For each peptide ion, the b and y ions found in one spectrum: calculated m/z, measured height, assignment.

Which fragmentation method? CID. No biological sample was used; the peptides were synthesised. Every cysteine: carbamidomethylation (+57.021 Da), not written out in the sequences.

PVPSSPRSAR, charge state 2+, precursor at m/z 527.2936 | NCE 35
175.119 (2) "y1"
197.128 (3) "b2"
333.188 (1) "y3"
429.233 (100) "y8(2+)"
478.767 (6) "y9(2+)"
586.342 (3) "y5"
857.459 (16) "y8"
879.468 (4) "b9"

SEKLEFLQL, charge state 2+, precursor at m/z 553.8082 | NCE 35
217.082 (5) "b2"
260.160 (14) "y2"
345.177 (9) "b3"
373.245 (10) "y3"
424.232 (14) "b7(2+)"
458.261 (7) "b4"
488.261 (100) "b8(2+)"
520.313 (25) "y4"
587.304 (37) "b5"
649.356 (4) "y5"
734.372 (22) "b6"
762.440 (7) "y6"
847.456 (40) "b7"
890.535 (10) "y7"
975.515 (17) "b8"

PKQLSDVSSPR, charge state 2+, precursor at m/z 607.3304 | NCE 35
226.155 (34) "b2"
272.172 (7) "y2"
354.214 (22) "b3"
359.204 (11) "y3"
446.236 (21) "y4"
467.298 (18) "b4"
494.757 (2) "y9(2+)"
520.275 (1) "b10(2+)"
545.304 (41) "y5"
554.330 (9) "b5"
558.804 (40) "y10(2+)"
660.331 (19) "y6"
669.357 (26) "b6"
747.363 (56) "y7"
768.425 (14) "b7"
855.457 (12) "b8"
860.447 (65) "y8"
942.489 (8) "b9"
988.506 (100) "y9"
1039.542 (1) "b10"

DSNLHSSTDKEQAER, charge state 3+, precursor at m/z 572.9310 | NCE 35
175.119 (11) "y1"
203.066 (4) "b2"
304.162 (7) "y2"
317.109 (17) "b3"
327.646 (1) "b6(2+)"
375.199 (21) "y3"
380.701 (41) "y6(2+)"
430.193 (23) "b4"
438.215 (5) "y7(2+)"
488.738 (15) "y8(2+)"
503.257 (47) "y4"
532.254 (31) "y9(2+)"
543.247 (2) "b10(2+)"
567.252 (28) "b5"
575.770 (9) "y10(2+)"
607.768 (15) "b11(2+)"
632.300 (64) "y5"
644.300 (100) "y11(2+)"
654.284 (11) "b6"
671.797 (6) "b12(2+)"
700.842 (49) "y12(2+)"
707.316 (4) "b13(2+)"
741.316 (4) "b7"
757.863 (41) "y13(2+)"
760.395 (12) "y6"
771.837 (10) "b14(2+)"
801.379 (2) "y14(2+)"
842.364 (5) "b8"
875.422 (5) "y7"
957.391 (25) "b9"
976.469 (4) "y8"
1063.501 (4) "y9"
1085.486 (6) "b10"
1150.533 (4) "y10"

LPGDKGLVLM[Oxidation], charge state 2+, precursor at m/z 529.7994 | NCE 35
166.053 (6) "y1"
211.144 (2) "b2"
279.137 (13) "y2"
378.206 (3) "y3"
383.193 (2) "b4"
447.276 (2) "b9(2+)"
473.257 (100) "y9(2+)"
511.287 (5) "b5"
548.311 (1) "y5"
568.309 (1) "b6"
676.406 (3) "y6"
681.393 (7) "b7"
780.461 (25) "b8"
848.455 (15) "y8"
893.545 (22) "b9"
945.507 (5) "y9"

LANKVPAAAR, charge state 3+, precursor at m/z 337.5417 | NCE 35
159.100 (2) "y3(2+)"
175.119 (4) "y1"
185.128 (18) "b2"
243.145 (100) "y5(2+)"
246.156 (4) "y2"
263.671 (18) "b5(2+)"
292.679 (3) "y6(2+)"
299.171 (3) "b3"
312.197 (13) "b6(2+)"
317.193 (25) "y3"
347.716 (7) "b7(2+)"
356.727 (5) "y7(2+)"
383.235 (5) "b8(2+)"
388.230 (16) "y4"
413.748 (99) "y8(2+)"
418.753 (2) "b9(2+)"
427.266 (14) "b4"
449.267 (48) "y9(2+)"
485.283 (44) "y5"
526.335 (22) "b5"
584.352 (5) "y6"

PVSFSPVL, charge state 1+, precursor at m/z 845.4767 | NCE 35
284.160 (14) "b3"
328.223 (29) "y3"
415.255 (27) "y4"
431.229 (15) "b4"
518.261 (100) "b5"
562.324 (9) "y5"
615.314 (18) "b6"
649.356 (12) "y6"
714.382 (94) "b7"
748.424 (1) "y7"

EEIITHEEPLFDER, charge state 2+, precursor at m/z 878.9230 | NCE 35
259.092 (4) "b2"
304.162 (40) "y2"
372.177 (10) "b3"
419.188 (6) "y3"
566.257 (8) "y4"
586.308 (27) "b5"
636.796 (29) "y10(2+)"
679.341 (4) "y5"
693.338 (27) "y11(2+)"
723.367 (15) "b6"
749.880 (42) "y12(2+)"
776.394 (100) "y6"
814.402 (12) "y13(2+)"
852.410 (35) "b7"
905.436 (58) "y7"
981.452 (50) "b8"
1034.479 (79) "y8"
1171.538 (92) "y9"
1191.589 (6) "b10"
1272.585 (92) "y10"
1338.658 (10) "b11"
1385.670 (12) "y11"
1453.685 (77) "b12"
1582.727 (6) "b13"

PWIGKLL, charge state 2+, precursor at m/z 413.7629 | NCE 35
132.102 (4) "y1"
245.186 (13) "y2"
284.139 (84) "b2"
348.216 (31) "b6(2+)"
365.237 (4) "y6(2+)"
373.281 (3) "y3"
397.223 (18) "b3"
430.302 (29) "y4"
454.245 (3) "b4"
543.386 (100) "y5"
582.340 (16) "b5"
695.424 (12) "b6"
729.466 (19) "y6"

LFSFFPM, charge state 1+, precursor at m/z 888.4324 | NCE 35
348.192 (1) "b3"
394.180 (13) "y3"
495.260 (21) "b4"
541.248 (2) "y4"
628.280 (3) "y5"
642.329 (100) "b5"
739.381 (8) "b6"
775.348 (3) "y6"

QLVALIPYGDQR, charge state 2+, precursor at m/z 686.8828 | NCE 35
242.150 (2) "b2"
303.178 (4) "y2"
341.218 (5) "b3"
412.255 (2) "b4"
475.226 (2) "y4"
525.340 (10) "b5"
566.311 (1) "y10(2+)"
622.854 (5) "y11(2+)"
638.424 (40) "b6"
735.476 (100) "b7"
848.426 (21) "y7"
961.510 (7) "y8"
1032.547 (11) "y9"
1070.588 (2) "b10"
1131.616 (5) "y10"